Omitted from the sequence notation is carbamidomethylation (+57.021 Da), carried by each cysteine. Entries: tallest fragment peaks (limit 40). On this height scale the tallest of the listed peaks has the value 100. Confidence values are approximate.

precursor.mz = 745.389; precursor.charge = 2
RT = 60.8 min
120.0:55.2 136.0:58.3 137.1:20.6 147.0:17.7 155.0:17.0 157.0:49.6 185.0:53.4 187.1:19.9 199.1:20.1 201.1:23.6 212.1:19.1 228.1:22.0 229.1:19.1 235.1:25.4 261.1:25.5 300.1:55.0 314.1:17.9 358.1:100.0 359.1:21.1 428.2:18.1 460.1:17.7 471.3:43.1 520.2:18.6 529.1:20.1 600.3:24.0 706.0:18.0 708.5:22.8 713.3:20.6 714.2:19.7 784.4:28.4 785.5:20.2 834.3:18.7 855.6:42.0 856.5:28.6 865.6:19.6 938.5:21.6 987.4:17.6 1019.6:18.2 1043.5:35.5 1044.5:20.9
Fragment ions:
ion	m/z
y1 +K	147.0
y2 +N	261.1
y3 +P	358.1
y4 +L	471.3
y5 +E	600.3
y6 +L	713.3
y7 +A	784.4
y8 +A	855.6
y8++	428.2
y10 +GM	1043.5
b2 +IA	185.0
b3 +D	300.1
b10	1019.6
a2	157.0
imm F	120.0
y3 isotope	359.1
y8 isotope	856.5
y10 isotope	1044.5
Match: IADFGMAALELPNK
Certainty: near certain, 99%
Chemical formula: C67H108N16O20S; Calculated mass: 1488.7647 Da; Bond coverage: 11 of 13; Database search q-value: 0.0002; Protein match: Probable serine/threonine-protein kinase HSL1 (HSL1, P34244); Position in protein: 256-269; Neutral mass: 1488.763 Da; Order not fixed by the main ion series: I1-A2, G5-M6

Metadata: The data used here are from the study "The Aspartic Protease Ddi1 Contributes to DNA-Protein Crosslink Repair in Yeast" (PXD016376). The origin of the sample is Saccharomyces cerevisiae. Sample conditions: material: chromatin fraction. Protein cleavage by trypsin. Fragmentation: HCD; instrument: Orbitrap Fusion. Fragment masses are of low resolution, good to about 0.5 m/z.